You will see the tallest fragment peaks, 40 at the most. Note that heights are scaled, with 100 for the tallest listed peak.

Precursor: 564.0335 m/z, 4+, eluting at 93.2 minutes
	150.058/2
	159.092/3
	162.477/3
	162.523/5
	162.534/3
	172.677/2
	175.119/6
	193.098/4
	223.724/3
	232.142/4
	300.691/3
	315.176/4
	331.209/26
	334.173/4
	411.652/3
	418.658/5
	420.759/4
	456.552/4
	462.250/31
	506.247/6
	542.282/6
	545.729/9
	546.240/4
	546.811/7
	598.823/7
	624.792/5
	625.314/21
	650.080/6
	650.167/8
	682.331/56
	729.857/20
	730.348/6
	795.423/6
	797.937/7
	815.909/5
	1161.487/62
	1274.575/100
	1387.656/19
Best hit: DTHSPETQHGAILALGYMVGR
ID confidence: very high
PTMs: none
Molecular formula: C97H153N29O31S
Theoretical neutral mass: 2252.1008 Da
Intensity explained: 77%
Cleavages seen: 11 of 20
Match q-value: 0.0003
Source protein: Proteasome adapter and scaffold protein ECM29-like (LOC113044207, A0A6P6JJT2)
Order not shown by the fragments: D1-G10
Fragment matches: y1 at 175.119, y2 at 232.142, y3 at 331.209, internal-LGY at 334.173, y4 at 462.250, b10(2+) at 545.729, y10(2+) at 546.811, y5 at 625.314, y6 at 682.331, b14(2+) at 729.857, y7 at 795.423, b11 at 1161.487, b12 at 1274.575, b13 at 1387.656

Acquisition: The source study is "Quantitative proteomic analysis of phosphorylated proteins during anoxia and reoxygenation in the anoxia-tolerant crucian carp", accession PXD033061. Derived from Carassius carassius. Experimental condition: material: brain; extract: phosphopeptides (TiO2 enrichment). The enzyme used for digestion was trypsin. The measurements were made on Q Exactive.